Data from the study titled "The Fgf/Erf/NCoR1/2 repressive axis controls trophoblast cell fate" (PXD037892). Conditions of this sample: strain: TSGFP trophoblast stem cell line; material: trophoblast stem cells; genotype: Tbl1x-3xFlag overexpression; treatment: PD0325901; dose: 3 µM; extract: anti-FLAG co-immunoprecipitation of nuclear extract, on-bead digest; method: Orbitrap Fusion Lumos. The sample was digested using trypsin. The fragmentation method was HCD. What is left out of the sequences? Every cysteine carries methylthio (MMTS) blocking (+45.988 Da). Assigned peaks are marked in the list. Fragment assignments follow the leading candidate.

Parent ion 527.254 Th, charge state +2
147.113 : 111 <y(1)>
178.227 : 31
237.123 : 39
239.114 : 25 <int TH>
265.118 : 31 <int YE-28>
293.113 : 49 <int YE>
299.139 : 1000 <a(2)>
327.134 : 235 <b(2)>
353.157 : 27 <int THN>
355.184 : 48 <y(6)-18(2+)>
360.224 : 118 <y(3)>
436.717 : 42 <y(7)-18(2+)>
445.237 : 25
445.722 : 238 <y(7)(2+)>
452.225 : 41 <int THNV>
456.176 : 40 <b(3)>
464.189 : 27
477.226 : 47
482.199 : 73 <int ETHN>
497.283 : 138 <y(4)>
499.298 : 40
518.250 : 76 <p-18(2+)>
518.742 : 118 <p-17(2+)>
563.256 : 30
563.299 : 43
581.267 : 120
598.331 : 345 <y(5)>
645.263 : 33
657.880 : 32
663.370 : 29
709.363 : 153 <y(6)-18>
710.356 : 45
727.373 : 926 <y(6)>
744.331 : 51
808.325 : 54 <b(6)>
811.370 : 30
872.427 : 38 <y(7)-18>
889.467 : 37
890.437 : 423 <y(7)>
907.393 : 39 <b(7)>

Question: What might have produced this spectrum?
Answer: YYETHNVK - 0.99

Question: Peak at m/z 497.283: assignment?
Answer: m/z 497.283 represents y(4), namely the last 4 residues (HNVK), charge 1+.

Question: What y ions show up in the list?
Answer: y1, y3, y4, y5, y6 and y7.

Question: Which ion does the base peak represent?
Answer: m/z 299.139 is a(2): the first 2 residues (YY), charge 1+, minus CO.